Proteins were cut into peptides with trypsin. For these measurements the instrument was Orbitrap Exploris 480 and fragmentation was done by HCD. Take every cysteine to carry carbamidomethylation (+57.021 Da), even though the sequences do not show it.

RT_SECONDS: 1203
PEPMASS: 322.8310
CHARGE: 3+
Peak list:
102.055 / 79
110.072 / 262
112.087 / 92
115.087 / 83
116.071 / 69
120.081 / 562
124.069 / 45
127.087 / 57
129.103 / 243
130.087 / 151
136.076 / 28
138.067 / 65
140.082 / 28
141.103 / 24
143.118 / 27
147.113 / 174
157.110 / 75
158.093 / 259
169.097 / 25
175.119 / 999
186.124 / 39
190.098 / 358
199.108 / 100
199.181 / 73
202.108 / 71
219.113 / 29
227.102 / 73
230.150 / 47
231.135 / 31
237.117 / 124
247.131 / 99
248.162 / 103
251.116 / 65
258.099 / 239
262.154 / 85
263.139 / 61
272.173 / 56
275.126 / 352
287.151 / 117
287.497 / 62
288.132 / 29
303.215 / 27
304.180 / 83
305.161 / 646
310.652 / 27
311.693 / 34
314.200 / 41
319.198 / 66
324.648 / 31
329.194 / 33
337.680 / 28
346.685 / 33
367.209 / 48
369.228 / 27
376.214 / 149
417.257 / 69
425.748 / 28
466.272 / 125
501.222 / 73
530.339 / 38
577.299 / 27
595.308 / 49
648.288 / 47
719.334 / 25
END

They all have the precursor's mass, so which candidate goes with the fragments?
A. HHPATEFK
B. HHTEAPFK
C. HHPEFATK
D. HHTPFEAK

Result: C, HHPEFATK.

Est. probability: 99%
Annotated peaks:
147.113 → y1
248.162 → y2
319.198 → y3
466.272 → y4
595.308 → y5
199.108 → y5^3+
346.685 → y6^2+
275.126 → b2
138.067 → b2^2+
501.222 → b4
251.116 → b4^2+
648.288 → b5
324.648 → b5^2+
719.334 → b6
129.103 → y1-H2O
130.087 → y1-NH3
230.150 → y2-H2O
231.135 → y2-NH3
116.071 → y2-NH3^2+
577.299 → y5-H2O
337.680 → y6-H2O^2+
247.131 → a2
102.055 → Imm-E
110.072 → Imm-H
120.081 → Imm-F